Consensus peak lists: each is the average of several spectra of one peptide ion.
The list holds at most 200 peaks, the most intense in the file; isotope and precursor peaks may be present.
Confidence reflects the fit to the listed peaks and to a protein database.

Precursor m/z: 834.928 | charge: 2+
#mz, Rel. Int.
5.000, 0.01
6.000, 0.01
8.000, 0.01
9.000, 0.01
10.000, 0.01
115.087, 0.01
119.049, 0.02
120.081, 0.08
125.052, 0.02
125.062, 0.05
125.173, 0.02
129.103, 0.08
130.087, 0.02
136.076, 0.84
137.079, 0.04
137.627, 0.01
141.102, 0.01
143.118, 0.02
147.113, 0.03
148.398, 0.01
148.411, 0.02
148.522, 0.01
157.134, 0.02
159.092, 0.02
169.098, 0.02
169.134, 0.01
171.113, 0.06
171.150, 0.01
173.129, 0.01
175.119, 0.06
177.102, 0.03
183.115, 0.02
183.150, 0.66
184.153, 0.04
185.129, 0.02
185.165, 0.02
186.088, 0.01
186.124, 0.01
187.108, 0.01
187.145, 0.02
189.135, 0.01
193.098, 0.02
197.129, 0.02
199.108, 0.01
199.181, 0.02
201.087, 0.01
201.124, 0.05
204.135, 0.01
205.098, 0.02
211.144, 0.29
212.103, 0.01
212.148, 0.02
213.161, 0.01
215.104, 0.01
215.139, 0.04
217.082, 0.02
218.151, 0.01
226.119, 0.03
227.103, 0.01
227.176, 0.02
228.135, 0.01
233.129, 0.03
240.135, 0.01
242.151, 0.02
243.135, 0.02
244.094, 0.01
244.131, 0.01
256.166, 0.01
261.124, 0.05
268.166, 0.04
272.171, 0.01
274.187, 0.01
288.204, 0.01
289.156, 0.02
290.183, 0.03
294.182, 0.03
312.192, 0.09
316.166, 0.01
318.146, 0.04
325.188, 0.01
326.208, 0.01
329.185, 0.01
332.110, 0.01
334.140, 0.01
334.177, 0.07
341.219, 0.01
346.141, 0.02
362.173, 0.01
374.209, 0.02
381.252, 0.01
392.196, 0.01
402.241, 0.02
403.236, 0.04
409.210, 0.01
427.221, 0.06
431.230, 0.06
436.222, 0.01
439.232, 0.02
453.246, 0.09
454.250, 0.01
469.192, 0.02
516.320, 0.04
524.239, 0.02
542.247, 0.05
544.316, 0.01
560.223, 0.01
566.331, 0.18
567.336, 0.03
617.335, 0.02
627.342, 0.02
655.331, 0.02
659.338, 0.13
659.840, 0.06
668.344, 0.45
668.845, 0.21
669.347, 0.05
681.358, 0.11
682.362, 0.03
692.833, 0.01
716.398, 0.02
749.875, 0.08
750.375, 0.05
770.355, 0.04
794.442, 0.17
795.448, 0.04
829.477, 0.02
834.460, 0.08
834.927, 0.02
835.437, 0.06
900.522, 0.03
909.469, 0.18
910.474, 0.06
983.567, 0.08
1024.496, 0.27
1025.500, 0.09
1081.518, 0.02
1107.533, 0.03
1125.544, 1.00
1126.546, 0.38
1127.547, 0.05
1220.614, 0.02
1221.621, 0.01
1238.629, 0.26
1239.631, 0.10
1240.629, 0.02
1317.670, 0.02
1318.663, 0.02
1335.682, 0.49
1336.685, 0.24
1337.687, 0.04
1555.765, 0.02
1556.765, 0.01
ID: LGYPITDDLDIYT[+14.0157]R, 0.99
Chemical formula: C76H117N17O25 | Monoisotopic mass: 1667.8407 Da | Matched intensity: 83% | Protein match: Outer membrane protein A (ompA, P0A910) | Taxon: Escherichia coli | Residues whose order the peaks leave open: none
Peak annotations: y1 (175.119) | y2 (290.183) | y3 (453.246) | y4 (566.331) | y5 (681.358) | y6 (794.442) | y7 (909.469) | y8 (1024.496) | y9 (1125.544) | y10 (1238.629) | y11 (1335.682) | y11++ (668.344) | y12++ (749.875) | y13 (1555.765) | b2 (171.113) | b3 (334.177) | b4 (431.230) | b5 (544.316) | y2-H2O (272.171) | y3-NH3 (436.222) | y9-H2O (1107.533) | y10-H2O (1220.614) | y11-H2O (1317.670) | y11-H2O++ (659.338) | b3-H2O (316.166) | a2 (143.118) | a4 (403.236) | a5 (516.320) | parent++ (834.927) | internal PI-CO (183.150) | internal IT-CO (187.145) | internal IT-H2O (197.129) | internal PI (211.144) | internal IT (215.139) | internal TD (217.082) | internal YP-CO (233.129) | internal YP (261.124) | internal PIT-H2O (294.182) | internal PIT (312.192) | internal GYP (318.146) | internal TDD (332.110) | internal YPI (374.209) | internal PITD (427.221) | internal PITDD (542.247) | internal PITDDL (655.331) | Imm-Y (136.076) | Imm-Y isotope (137.079) | internal PI-CO isotope (184.153) | internal PI isotope (212.148) | y3 isotope (454.250) | y4 isotope (567.336) | y11-H2O++ isotope (659.840) | y11++ isotope (668.845) | y11++ 2nd isotope (669.347) | y5 isotope (682.362) | y12++ isotope (750.375) | y6 isotope (795.448) | y7 isotope (910.474) | y8 isotope (1025.500) | y9 isotope (1126.546) | y9 2nd isotope (1127.547) | y10-H2O isotope (1221.621) | y10 isotope (1239.631) | y10 2nd isotope (1240.629) | y11-H2O isotope (1318.663) | y11 isotope (1336.685) | y11 2nd isotope (1337.687) | y13 isotope (1556.765)

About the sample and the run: The biological material was derived from Escherichia coli. The data were collected using HCD fragmentation.